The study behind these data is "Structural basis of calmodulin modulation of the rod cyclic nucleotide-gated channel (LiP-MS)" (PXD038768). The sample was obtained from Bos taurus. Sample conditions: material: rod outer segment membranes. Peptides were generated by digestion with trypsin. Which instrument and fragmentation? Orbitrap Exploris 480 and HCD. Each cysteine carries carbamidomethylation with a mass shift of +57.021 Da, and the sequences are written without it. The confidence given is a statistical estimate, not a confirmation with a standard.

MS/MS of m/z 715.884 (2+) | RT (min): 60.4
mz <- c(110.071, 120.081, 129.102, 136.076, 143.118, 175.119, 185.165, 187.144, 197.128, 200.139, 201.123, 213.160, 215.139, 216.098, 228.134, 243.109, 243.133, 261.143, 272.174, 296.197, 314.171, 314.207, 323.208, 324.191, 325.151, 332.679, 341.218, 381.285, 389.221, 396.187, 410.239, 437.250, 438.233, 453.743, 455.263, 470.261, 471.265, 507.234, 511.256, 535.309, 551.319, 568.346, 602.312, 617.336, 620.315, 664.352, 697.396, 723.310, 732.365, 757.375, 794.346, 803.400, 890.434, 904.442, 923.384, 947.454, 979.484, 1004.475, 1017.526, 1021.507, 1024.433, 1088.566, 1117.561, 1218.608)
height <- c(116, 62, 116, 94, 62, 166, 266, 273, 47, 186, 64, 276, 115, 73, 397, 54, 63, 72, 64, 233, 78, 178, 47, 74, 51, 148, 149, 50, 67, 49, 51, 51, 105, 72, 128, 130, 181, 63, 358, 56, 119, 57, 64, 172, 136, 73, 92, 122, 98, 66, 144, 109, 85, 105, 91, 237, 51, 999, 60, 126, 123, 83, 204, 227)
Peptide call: VLTIGGSADSQNLR (confidence 0.99)
PTMs: none
Share of listed intensity explained: 44%
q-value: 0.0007
Protein match: Regulator of G-protein signaling 9-binding protein (RGS9BP, Q8MJG0)
Termini: one end was not made by the enzyme
Assignments: 175.119 (y_1) | 617.336 (y_5) | 732.365 (y_6) | 803.400 (y_7) | 890.434 (y_8) | 947.454 (y_9) | 1004.475 (y_10) | 1117.561 (y_11) | 1218.608 (y_12) | 213.160 (b_2) | 314.207 (b_3) | 296.197 (b_3-18) | 185.165 (a_2) | 216.098 (GSA internal) | 228.134 (IGG internal)